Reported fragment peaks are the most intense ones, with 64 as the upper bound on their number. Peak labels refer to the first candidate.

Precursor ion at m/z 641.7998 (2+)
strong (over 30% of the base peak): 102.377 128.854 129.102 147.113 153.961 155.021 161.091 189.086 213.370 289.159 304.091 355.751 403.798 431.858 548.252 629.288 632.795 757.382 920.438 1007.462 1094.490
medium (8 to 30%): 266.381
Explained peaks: 147.113 y1+ +K; 629.288 y5+; 757.382 y6+ +K; 920.438 y7+ +Y; 1094.490 y9+ +SS; 189.086 b2+ +TS; 1007.462 b9+; 129.102 y1-H2O+; 161.091 a2+; 632.795 precursor-H2O++
Suggested sequence: TSSSYKDTHEK (0.99)
Modifications: none; Formula: C53H83N15O22; Calculated mass: 1281.5837 Da; Precursor error: +1.0 ppm; Intensity explained: 53%; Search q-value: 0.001; Neutral mass: 1281.585 Da; Cleavage: one end was not made by the enzyme

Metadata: The sample material stems from Maribacter sp. MAR_2009_72. Sample conditions: strain: MAR_2009_72 (DSM 29384); material: cells; medium: HaHa_100V with 0.3 g/L casamino acids; treatment: galactose; dose: 2 g/L; time: harvest at OD600 0.25. Protease for the digest: trypsin. The measurements used Q Exactive HF as the mass spectrometer and HCD for fragmentation.